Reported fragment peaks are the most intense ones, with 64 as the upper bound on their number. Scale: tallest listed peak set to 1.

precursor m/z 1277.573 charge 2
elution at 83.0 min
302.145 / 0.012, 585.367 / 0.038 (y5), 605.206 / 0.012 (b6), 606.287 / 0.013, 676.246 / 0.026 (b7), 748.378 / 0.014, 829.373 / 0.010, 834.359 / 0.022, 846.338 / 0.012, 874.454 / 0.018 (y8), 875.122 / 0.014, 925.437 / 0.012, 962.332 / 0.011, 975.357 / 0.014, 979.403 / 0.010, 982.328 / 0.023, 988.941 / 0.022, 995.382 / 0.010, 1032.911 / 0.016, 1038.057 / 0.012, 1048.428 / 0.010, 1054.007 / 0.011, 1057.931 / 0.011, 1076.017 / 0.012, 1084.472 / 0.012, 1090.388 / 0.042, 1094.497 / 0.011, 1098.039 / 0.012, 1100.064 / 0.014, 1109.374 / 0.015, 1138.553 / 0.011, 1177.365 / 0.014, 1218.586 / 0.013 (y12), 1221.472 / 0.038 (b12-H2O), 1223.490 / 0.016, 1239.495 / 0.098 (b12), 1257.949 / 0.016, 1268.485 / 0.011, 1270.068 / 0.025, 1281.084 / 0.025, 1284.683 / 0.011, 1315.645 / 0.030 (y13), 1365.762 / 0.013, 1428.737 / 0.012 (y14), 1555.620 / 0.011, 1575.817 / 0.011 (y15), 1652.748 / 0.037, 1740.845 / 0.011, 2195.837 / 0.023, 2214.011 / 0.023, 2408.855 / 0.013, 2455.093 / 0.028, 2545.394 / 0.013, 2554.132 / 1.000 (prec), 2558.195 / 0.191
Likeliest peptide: SSEDDAASESFLPSEGASSDPVTLR
Certainty: 90%
Mods: none; Formula: C105H164N28O46; Calculated monoisotopic mass: 2553.1354 Da; Bond coverage: 8 of 24; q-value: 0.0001; Protein match: E3 ubiquitin-protein ligase AMFR (AMFR, Q9UKV5); Residues: 601-625; Neutral mass: 2553.131 Da; Order not shown by the fragments: S1-A6, S8-S10, S14-A17, S18-D20, P21-R25

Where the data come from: Sample source (organism): Homo sapiens. The sample: material: esophageal biopsy. Enzymatic digestion was performed using trypsin. The experiment used timsTOF Pro 2 as its mass spectrometer.